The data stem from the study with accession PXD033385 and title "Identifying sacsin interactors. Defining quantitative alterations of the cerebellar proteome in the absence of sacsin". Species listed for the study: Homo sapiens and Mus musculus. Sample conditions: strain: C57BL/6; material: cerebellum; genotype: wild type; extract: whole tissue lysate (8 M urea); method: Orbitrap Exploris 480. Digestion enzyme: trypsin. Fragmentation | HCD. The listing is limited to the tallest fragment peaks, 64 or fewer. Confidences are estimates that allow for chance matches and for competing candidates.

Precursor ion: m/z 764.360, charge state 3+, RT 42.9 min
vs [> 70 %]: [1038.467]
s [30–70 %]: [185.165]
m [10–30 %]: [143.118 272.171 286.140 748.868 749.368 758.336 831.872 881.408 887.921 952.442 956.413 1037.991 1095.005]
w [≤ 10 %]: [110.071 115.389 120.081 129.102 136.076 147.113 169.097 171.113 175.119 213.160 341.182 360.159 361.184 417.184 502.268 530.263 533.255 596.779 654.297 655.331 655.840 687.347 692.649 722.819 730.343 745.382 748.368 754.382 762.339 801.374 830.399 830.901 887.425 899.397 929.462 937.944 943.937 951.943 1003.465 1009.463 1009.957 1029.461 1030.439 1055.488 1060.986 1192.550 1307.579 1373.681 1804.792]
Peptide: GLDMLVFAHDHVGHGQSEGER
Confidence: 99%
Runners-up: nothing close
Molecular formula: C97H147N31O32S; Bonds covered: 15 of 20; Organism: Mus musculus; Precursor neutral mass: 2290.058 Da; Stretches of unproven order: G1-L2, G15-E18, G19-E20
What each peak is:
  175.119 y1
  361.184 y3
  762.339 y7
  899.397 y8
  956.413 y9
  1055.488 y10
  1192.550 y11
  596.779 y11++
  1307.579 y12
  654.297 y12++
  722.819 y13++
  758.336 y14++
  831.872 y15++
  881.408 y16++
  937.944 y17++
  1003.465 y18++
  1060.986 y19++
  171.113 b2
  286.140 b3
  417.184 b4
  530.263 b5
  1038.467 y10-NH3
  143.118 a2
  502.268 a5
  185.165 internal LV-CO
  213.160 internal LV
  360.159 internal LDM
  110.071 H immonium
  120.081 F immonium